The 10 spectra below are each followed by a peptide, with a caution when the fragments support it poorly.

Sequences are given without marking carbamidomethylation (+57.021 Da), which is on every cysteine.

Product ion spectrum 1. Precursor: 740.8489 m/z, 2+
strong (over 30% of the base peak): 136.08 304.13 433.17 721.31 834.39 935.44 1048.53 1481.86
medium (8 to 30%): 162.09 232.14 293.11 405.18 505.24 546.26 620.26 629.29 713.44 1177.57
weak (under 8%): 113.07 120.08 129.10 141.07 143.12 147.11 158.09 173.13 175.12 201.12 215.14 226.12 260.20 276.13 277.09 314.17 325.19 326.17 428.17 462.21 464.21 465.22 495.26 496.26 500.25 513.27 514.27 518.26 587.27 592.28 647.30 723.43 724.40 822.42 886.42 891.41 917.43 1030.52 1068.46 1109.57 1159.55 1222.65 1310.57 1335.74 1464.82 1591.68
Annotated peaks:
175.12  y1 +R
232.14  y2 +G
505.24  y5 +ASD
620.26  y6 +D
721.31  y7 +T
834.39  y8 +I
935.44  y9 +T
1048.53  y10 +I
1177.57  y11 +E
141.07  b2 +[Delta:H(2)C(2)]-GG
304.13  b3 +Y
433.17  b4 +E
546.26  b5 +I
647.30  b6 +T
158.09  y1-NH3
917.43  y9-H2O
1030.52  y10-H2O
1159.55  y11-H2O
629.29  b6-H2O
113.07  a2
276.13  a3
405.18  a4
518.26  a5
215.14  internal IT
293.11  internal YE
136.08  imm. Y
Best candidate: [Delta:H(2)C(2)]-GGYEITITDASDGR (confidence 90%)
Monoisotopic mass: 1479.6842 Da | Precursor mass error: -0.6 ppm | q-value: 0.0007 | Source protein: Cytochrome f (petA, Q3C1I8) | Location: 223-236

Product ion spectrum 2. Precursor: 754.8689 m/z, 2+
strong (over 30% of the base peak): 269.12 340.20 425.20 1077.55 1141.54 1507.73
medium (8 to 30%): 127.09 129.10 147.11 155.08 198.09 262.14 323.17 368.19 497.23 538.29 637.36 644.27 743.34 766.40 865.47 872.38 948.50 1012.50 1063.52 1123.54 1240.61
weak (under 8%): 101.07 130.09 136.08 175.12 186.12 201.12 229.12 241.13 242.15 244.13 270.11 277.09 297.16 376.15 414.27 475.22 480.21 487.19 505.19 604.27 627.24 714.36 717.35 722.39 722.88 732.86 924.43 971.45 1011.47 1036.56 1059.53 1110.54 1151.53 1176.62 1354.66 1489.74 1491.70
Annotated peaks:
147.11  y1 +K
262.14  y2 +D
425.20  y3 +Y
538.29  y4 +I
637.36  y5 +V
766.40  y6 +E
865.47  y7 +V
1012.50  y8 +M[Oxidation]
1141.54  y9 +E
1240.61  y10 +V
1354.66  y11 +N
155.08  b2 +[Delta:H(2)C(2)]-AG
269.12  b3 +N
368.19  b4 +V
497.23  b5 +E
644.27  b6 +M[Oxidation]
743.34  b7 +V
872.38  b8 +E
971.45  b9 +V
129.10  y1-H2O
130.09  y1-NH3
244.13  y2-H2O
948.50  y8-CH4SO
1077.55  y9-CH4SO
1123.54  y9-H2O
1176.62  y10-CH4SO
480.21  b5-NH3
627.24  b6-NH3
127.09  a2
241.13  a3
340.20  a4
201.12  internal VE-CO
229.12  internal VE
277.09  internal EM[Oxidation]
376.15  internal VEM[Oxidation]
475.22  internal VEM[Oxidation]V
505.19  internal EM[Oxidation]VE
136.08  imm. Y
Best candidate: [Delta:H(2)C(2)]-AGNVEM[Oxidation]VEVIYDK (confidence 85%)
Monoisotopic mass: 1507.7228 Da | Precursor mass error: +0.3 ppm | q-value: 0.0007

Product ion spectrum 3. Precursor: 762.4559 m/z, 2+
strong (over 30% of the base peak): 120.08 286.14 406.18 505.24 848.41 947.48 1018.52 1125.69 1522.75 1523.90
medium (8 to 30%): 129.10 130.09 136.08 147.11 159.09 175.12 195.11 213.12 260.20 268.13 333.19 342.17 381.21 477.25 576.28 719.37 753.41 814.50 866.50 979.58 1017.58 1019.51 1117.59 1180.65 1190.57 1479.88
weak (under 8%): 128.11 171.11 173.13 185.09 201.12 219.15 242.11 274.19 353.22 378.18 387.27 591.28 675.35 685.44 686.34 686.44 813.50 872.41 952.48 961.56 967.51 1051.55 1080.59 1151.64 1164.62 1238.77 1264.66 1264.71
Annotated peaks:
147.11  y1 +K
260.20  y2 +I
1125.69  y10
1238.77  y11 +I
185.09  b2 +[Delta:H(2)C(2)]-TG
286.14  b3 +T
967.51  b9
1080.59  b10 +L
1264.71  b12 +AL
129.10  y1-H2O
130.09  y1-NH3
268.13  b3-H2O
381.21  b4-H2O
1523.90  precursor
Best candidate: [Delta:H(2)C(2)]-TGTIPDKDILALIK (confidence 70%)

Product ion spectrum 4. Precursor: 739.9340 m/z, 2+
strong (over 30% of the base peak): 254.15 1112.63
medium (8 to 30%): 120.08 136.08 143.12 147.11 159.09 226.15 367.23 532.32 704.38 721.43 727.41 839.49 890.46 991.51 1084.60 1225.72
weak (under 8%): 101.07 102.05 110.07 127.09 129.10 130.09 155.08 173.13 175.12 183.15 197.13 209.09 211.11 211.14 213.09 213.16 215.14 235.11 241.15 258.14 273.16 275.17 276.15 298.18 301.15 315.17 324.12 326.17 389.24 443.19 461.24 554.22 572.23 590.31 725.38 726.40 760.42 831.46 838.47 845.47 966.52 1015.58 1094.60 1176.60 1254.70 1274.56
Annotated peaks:
147.11  y1 +K
275.17  y2 +Q
845.47  y7
1015.58  y9 +GL
1112.63  y10 +P
1225.72  y11 +L
254.15  b2 +[Delta:H(2)C(2)]-VQ
367.23  b3 +L
721.43  b7
129.10  y1-H2O
130.09  y1-NH3
258.14  y2-NH3
226.15  a2
127.09  internal PG-CO
155.08  internal PG
183.15  internal LP-CO
211.14  internal LP
101.07  imm. Q
102.05  imm. E
Best candidate: [Delta:H(2)C(2)]-VQLPGLSQELLQK (confidence 90%)
Monoisotopic mass: 1477.8504 Da | Precursor mass error: +2.0 ppm | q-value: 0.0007

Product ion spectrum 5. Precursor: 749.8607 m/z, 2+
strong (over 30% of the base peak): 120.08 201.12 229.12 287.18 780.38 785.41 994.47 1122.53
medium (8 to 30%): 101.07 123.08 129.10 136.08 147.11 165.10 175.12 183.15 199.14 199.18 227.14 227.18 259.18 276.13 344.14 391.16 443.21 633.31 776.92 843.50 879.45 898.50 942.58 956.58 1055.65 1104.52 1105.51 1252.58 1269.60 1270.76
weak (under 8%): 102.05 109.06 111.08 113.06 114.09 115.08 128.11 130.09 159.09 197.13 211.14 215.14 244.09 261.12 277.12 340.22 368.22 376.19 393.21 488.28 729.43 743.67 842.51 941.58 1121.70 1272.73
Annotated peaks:
147.11  y1 +K
633.31  y5
780.38  y6 +F
879.45  y7 +V
994.47  y8 +D
1122.53  y9 +Q
1269.60  y10 +F
229.12  b2 +DL
376.19  b3 +F
129.10  y1-H2O
130.09  y1-NH3
1104.52  y9-H2O
1105.51  y9-NH3
1252.58  y10-NH3
201.12  a2
244.09  internal QD
276.13  internal FQ
391.16  internal FQD
101.07  imm. Q
102.05  imm. E
120.08  imm. F
Best candidate: DLFQDVFDELEK picked at isotope +1 (confidence 99%)
Formula: C68H100N14O24 | Monoisotopic mass: 1496.7035 Da | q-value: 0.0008

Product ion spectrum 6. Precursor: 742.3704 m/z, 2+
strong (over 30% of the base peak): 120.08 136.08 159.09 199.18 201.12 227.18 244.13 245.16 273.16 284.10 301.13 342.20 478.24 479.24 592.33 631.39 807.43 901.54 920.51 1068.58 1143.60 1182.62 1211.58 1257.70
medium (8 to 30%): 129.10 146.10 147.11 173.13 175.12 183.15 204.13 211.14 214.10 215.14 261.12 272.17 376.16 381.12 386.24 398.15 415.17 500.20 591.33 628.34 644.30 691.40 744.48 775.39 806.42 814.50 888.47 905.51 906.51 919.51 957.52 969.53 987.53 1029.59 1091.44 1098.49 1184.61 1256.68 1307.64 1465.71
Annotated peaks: none
Best candidate: no peptide assigned

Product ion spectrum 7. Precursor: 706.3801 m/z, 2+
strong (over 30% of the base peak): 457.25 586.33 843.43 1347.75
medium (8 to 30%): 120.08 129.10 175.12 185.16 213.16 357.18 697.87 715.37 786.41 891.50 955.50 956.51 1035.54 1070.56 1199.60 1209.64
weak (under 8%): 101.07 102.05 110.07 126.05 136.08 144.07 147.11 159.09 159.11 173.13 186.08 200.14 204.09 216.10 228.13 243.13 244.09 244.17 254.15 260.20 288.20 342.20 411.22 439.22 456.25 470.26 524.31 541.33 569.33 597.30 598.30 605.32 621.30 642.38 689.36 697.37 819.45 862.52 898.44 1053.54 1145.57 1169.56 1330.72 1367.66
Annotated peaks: none
Best candidate: no confident match

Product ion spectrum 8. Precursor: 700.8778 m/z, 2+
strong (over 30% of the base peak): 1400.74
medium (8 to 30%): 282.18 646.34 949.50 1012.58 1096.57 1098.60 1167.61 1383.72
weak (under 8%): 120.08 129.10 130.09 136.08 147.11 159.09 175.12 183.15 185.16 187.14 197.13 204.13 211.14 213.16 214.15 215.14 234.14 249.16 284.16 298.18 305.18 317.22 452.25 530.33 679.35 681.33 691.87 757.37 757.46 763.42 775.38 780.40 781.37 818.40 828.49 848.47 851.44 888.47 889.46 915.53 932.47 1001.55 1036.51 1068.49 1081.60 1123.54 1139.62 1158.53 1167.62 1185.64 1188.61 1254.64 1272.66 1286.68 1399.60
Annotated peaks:
147.11  y1 +K
234.14  y2 +S
305.18  y3 +A
452.25  y4 +F
848.47  y7 +PLW
763.42  b7
949.50  b8 +W
1096.57  b9 +F
1167.61  b10 +A
1254.64  b11 +S
129.10  y1-H2O
130.09  y1-NH3
932.47  b8-NH3
1139.62  a10
691.87  precursor-H2O²⁺
1400.74  precursor
120.08  imm. F
159.09  imm. W
Best candidate: [Delta:H(2)C(2)]-QGANRPLWFASK (confidence 85%)
Monoisotopic mass: 1399.7361 Da | Precursor mass error: +3.6 ppm | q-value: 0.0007

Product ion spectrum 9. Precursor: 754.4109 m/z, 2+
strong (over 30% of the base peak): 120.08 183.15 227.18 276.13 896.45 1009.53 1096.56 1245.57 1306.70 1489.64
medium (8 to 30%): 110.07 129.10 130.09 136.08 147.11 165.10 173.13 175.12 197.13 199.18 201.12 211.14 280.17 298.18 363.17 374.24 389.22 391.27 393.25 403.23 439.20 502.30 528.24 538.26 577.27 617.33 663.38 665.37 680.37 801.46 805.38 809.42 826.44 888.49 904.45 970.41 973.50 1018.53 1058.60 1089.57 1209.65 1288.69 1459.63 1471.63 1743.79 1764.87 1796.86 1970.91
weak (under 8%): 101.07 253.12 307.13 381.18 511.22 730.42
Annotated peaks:
175.12  y1 +R
680.37  y5
809.42  y6 +E
896.45  y7 +S
1009.53  y8 +I
1096.56  y9 +S
1209.65  y10 +L
1306.70  y11 +P
201.12  b2 +SL
298.18  b3 +P
1288.69  y11-H2O
280.17  b3-H2O
393.25  b4-H2O
173.13  a2
101.07  imm. Q
136.08  imm. Y
Best candidate: SLPLSISETQYLR picked at isotope +1 (confidence 99%)
Formula: C67H111N17O22 | Monoisotopic mass: 1505.8090 Da | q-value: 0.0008

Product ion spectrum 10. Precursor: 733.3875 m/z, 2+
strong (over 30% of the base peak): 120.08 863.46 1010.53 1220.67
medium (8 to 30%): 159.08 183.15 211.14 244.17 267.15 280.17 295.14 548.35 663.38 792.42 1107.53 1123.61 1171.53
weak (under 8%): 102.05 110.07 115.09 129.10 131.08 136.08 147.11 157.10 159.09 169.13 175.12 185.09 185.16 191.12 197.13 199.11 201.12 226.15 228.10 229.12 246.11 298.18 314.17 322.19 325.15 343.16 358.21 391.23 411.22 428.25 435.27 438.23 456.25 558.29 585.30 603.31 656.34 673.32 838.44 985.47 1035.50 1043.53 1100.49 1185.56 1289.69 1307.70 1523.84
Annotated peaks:
175.12  y1 +R
322.19  y2 +F
435.27  y3 +L
548.35  y4 +I
663.38  y5 +D
792.42  y6 +E
863.46  y7 +A
1010.53  y8 +F
1123.61  y9 +L
1220.67  y10 +P
1307.70  y11 +S
159.08  b2 +TG
246.11  b3 +S
343.16  b4 +P
456.25  b5 +L
603.31  b6 +F
1289.69  y11-H2O
228.10  b3-H2O
325.15  b4-H2O
438.23  b5-H2O
585.30  b6-H2O
656.34  b7-H2O
131.08  a2
428.25  a5
157.10  internal SP-CO
183.15  internal PL-CO
185.09  internal SP
201.12  internal DI-CO
211.14  internal PL
229.12  internal DI
280.17  internal SPL-H2O
298.18  internal SPL
358.21  internal PLF
558.29  internal PLFAE
673.32  internal PLFAED
102.05  imm. E
120.08  imm. F
Best candidate: TGSPLFAEDILFR (confidence 75%)

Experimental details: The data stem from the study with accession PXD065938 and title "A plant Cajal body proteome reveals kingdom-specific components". The sample analysed here came from Nicotiana benthamiana. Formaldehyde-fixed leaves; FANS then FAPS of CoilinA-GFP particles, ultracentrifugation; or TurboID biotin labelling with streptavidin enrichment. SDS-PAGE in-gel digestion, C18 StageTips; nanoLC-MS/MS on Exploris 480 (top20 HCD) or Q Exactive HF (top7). Proteins were digested with trypsin. Fragment peaks have been charge-reduced to 1+ wherever their charge could be determined.